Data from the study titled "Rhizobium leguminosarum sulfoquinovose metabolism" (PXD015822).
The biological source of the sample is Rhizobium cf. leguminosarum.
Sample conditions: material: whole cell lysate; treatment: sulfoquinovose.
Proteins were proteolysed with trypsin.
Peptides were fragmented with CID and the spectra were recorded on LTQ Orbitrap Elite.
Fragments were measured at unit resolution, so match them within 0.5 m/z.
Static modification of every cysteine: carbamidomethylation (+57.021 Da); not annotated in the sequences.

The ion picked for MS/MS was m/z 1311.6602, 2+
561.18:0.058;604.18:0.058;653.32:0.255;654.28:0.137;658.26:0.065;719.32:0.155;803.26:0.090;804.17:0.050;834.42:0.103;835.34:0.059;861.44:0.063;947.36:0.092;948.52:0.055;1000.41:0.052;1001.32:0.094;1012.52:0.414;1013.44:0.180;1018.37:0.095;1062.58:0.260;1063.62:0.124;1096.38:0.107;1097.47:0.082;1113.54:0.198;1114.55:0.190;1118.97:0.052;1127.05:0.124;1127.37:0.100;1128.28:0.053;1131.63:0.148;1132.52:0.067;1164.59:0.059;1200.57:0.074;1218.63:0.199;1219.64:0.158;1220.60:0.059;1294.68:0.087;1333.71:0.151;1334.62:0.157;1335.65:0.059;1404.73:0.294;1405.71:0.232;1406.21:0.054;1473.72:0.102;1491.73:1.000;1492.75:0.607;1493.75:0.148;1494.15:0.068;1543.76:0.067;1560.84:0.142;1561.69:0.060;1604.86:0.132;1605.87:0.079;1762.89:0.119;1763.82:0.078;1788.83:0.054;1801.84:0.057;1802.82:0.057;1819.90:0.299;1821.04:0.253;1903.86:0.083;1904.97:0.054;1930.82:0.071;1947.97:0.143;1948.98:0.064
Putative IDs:
* INAAYAAQGGTISADGVDIDGTTVTLK (prob. 0.99)
Mods: none
Formula: C112H184N30O42
Bond coverage: 11 of 26
Measured neutral mass: 2621.306 Da
Residues the ladder does not order: I1-A4, Y5-A6, G10-T11, S13-A14, D15-V17, D18-I19, G21-K27
Marked peaks:
604.18,b6
658.26,b7-NH3
719.32,y7
803.26,y16++ or b8
834.42,y8
835.34,y8 isotope
1000.41,b11-H2O
1018.37,b11
1062.58,y10
1063.62,y10 isotope
1113.54,b12-H2O
1127.05,y23++
1131.63,b12
1132.52,b12 isotope
1218.63,y12 or b13
1333.71,y13
1334.62,y13 isotope
1404.73,y14 or b15
1473.72,y15-H2O
1491.73,y15
1492.75,y15 isotope
1543.76,b17-NH3
1560.84,b17
1561.69,b17 isotope
1604.86,y16
1605.87,y16 isotope
1762.89,y18
1763.82,y18 isotope
1788.83,b19
1801.84,y19-H2O
1819.90,y19
1821.04,y19 isotope
1903.86,b20
1904.97,b20 isotope
1947.97,y20
1948.98,y20 isotope